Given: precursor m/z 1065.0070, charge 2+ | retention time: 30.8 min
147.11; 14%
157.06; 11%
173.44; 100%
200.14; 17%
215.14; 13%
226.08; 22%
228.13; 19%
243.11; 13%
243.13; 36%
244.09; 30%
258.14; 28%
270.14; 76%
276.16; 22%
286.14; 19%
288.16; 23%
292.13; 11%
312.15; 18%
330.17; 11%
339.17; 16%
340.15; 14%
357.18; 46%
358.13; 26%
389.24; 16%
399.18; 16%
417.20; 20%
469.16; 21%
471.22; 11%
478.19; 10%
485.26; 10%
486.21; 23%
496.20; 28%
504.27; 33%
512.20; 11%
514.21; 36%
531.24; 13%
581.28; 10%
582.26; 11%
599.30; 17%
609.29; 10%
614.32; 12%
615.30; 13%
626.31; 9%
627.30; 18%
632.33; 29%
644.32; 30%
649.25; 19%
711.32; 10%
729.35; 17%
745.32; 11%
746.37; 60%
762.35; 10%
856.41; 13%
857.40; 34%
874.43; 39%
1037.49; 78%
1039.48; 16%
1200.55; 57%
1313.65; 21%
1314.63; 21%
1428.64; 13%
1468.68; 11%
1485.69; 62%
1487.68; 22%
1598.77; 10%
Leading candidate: SSLENLGDLYYQNQDIEK
Probability correct: 99%
Alternative assignments: none in contention
Molecular formula: C92H141N23O35; Error: +1.6 ppm; Bond coverage: 14 of 17; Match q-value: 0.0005; Species: Clostridioides difficile; Observed mass: 2127.999 Da; Order not fixed by the main ion series: S1-L3, G7-D8
Ions assigned: y1 = 147.11, y2 = 276.16, y3 = 389.24, y4 = 504.27, y5 = 632.33, y6 = 746.37, y7 = 874.43, y8 = 1037.49, y9 = 1200.55, y10 = 1313.65, y12 = 1485.69, y13 = 1598.77, b3 = 288.16, b4 = 417.20, b5 = 531.24, b6 = 644.32, y2-H2O = 258.14, y5-H2O = 614.32, y5-NH3 = 615.30, y6-NH3 = 729.35, y7-H2O = 856.41, y7-NH3 = 857.40, b2-H2O = 157.06, b3-H2O = 270.14, b4-H2O = 399.18, b5-NH3 = 514.21, b6-H2O = 626.31, b6-NH3 = 627.30, NL-CO internal = 200.14, LE-CO internal = 215.14, EN-H2O internal = 226.08, NL internal = 228.13, QN internal = 243.11, LE internal = 243.13, EN internal = 244.09, LGD internal = 286.14, YQ internal = 292.13, SLE-H2O internal = 312.15, SLE internal = 330.17, LEN-H2O internal = 339.17, LEN internal = 357.18, NQDI internal = 471.22

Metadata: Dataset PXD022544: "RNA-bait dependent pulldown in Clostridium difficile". Origin (species): Clostridioides difficile 630. Conditions of this sample: strain: 630; material: cell lysate; extract: RNA-bait pull-down eluate (streptavidin beads). Protease: trypsin. Instrument: Orbitrap Fusion (fragmentation by HCD).